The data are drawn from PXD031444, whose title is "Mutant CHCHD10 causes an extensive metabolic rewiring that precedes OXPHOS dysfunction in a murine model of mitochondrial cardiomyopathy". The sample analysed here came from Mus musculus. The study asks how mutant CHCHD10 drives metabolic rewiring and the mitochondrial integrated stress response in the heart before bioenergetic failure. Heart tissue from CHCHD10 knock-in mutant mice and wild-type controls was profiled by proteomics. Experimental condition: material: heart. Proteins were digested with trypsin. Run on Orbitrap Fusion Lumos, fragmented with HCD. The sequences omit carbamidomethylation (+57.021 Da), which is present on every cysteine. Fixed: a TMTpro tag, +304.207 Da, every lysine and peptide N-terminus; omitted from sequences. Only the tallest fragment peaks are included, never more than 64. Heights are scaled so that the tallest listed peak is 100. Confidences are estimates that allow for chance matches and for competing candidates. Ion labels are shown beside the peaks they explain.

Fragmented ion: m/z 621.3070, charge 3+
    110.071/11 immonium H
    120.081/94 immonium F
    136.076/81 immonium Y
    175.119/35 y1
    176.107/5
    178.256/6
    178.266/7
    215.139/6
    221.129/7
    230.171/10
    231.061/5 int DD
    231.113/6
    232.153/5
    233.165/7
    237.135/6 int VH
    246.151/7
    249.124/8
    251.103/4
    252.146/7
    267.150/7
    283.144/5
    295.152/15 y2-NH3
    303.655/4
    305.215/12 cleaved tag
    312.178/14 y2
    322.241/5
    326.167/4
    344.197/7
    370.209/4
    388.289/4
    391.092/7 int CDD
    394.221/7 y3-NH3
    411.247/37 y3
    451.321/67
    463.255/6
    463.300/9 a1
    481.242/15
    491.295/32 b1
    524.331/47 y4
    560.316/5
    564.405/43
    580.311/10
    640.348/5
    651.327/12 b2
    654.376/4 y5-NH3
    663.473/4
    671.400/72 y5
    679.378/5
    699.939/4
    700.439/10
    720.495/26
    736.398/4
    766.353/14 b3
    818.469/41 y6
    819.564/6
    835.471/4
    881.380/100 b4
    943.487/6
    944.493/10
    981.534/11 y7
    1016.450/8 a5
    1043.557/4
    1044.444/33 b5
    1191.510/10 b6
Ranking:
1. WCDDYFFIVHR [99%]
Elemental formula: C82[13C]7H121N19[15N]2O21S | Precursor error: +2.7 ppm | Share of listed intensity explained: 67% | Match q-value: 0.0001 | Neutral mass: 1860.899 Da | Residues the ladder does not order: none